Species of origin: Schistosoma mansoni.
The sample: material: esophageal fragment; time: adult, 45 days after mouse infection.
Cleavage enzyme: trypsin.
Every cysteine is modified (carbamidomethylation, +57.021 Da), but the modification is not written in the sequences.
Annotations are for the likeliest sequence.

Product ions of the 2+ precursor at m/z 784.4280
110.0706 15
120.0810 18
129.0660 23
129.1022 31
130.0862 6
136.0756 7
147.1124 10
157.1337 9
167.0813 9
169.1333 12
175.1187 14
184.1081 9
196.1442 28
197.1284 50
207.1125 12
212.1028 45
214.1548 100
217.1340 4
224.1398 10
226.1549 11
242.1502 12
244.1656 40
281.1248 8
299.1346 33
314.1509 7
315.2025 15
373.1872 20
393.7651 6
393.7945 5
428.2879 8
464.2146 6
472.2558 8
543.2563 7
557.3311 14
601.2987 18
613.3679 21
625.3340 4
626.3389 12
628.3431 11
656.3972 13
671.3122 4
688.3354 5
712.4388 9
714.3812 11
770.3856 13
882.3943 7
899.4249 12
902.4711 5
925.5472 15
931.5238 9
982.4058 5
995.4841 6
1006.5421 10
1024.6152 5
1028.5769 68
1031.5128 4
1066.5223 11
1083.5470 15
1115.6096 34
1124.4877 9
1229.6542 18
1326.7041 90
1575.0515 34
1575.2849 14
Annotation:
147.1124	y1+ +K
244.1656	y2+ +P
315.2025	y3+ +A
428.2879	y4+ +I
557.3311	y5+ +E
656.3972	y6+ +V
931.5238	y8+ +FQ
1028.5769	y9+ +P
1115.6096	y10+ +S
1229.6542	y11+ +N
1326.7041	y12+ +P
242.1502	b2+ +QI
129.1022	y1-H2O+
130.0862	y1-NH3+
226.1549	y2-H2O+
224.1398	b2-H2O+
214.1548	a2+
184.1081	internal PN-CO
212.1028	internal PN
281.1248	internal PNS-H2O
299.1346	internal PNS
373.1872	internal PFQ
472.2558	internal PFQV
543.2563	internal PNSPF
601.2987	internal PFQVE
671.3122	internal PNSPFQ
714.3812	internal PFQVEI
120.0810	F immonium
Top hit: QIPNSPFQVEIAPK, probability 0.99
Mods: none; Formula: C72H114N18O21; Error: +0.5 ppm; Explained intensity: 61%; Backbone bonds with an ion: 11 of 13; Neutral mass: 1566.841 Da